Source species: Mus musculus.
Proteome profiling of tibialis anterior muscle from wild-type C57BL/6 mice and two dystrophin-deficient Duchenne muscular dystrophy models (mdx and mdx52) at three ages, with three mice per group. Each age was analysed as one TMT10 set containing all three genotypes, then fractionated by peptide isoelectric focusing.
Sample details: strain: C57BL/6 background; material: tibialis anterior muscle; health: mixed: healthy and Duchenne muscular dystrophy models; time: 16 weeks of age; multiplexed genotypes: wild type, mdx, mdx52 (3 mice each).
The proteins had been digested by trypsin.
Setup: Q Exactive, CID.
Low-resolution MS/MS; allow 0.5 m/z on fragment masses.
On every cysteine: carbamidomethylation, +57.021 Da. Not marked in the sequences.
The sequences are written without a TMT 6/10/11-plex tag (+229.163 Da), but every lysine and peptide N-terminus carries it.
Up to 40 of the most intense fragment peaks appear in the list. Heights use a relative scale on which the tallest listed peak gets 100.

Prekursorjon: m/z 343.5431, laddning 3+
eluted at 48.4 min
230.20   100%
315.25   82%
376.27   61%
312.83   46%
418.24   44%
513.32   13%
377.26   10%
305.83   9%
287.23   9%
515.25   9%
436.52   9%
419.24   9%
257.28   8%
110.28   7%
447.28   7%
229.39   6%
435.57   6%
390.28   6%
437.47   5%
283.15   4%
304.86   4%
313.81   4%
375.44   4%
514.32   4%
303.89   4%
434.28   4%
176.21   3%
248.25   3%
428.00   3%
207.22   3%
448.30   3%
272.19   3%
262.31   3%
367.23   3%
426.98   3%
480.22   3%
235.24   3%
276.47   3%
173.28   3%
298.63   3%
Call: GLGGPSRR
Confidence: very likely
Alternative assignments: none
Mods: only the fixed ones; Monoisotopic mass: 1027.6090 Da; Precursor error: -1.5 ppm; Backbone bonds with an ion: 4 of 7; Protein match: Microtubule-associated serine/threonine-protein kinase 3 (Mast3, Q3U214); Location: 375-382
Interpreted peaks: {"y3": 418.24, "y4": 515.25, "y6^2": 315.25, "b1": 287.23, "y3 M+1": 419.24}